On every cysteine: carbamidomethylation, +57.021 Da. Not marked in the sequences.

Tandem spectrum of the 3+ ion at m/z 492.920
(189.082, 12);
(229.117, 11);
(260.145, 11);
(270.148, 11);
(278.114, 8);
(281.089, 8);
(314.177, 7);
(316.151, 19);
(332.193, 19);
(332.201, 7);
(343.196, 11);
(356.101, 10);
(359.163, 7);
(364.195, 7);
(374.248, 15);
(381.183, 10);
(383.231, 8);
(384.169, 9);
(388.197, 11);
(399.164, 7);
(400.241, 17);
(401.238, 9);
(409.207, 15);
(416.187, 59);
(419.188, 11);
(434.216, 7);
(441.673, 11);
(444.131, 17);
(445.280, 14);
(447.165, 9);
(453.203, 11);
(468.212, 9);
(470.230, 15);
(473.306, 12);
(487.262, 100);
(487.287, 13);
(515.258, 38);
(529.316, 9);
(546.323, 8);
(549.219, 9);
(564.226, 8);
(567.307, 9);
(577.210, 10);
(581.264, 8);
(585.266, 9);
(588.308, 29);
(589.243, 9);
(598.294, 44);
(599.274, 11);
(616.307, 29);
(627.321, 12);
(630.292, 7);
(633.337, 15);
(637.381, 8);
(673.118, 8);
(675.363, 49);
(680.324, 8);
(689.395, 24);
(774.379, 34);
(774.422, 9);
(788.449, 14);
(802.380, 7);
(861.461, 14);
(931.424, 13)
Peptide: RDSGVTWETLQGK
Assignment confidence: almost certain
Share of listed intensity explained: 46%
Bonds covered: 8 of 12
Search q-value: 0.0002
From protein: Serotransferrin (tfa, A0A8D0AFZ3)
Protein positions: 441-453
Observed mass: 1475.738 Da
Order not shown by the fragments: R1-S3, Q11-K13
Identified fragments: 332.193: y3; 445.280: y4; 546.323: y5; 675.363: y6; 861.461: y7; 359.163: b3; 416.187: b4; 515.258: b5; 616.307: b6; 802.380: b7; 931.424: b8; 399.164: b4-17; 598.294: b6-18; 599.274: b6-17; 487.262: a5; 588.308: a6; 343.196: internal-TLQ

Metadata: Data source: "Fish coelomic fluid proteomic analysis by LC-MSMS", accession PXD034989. Peptides were produced with trypsin as the protease. Acquired on timsTOF Pro.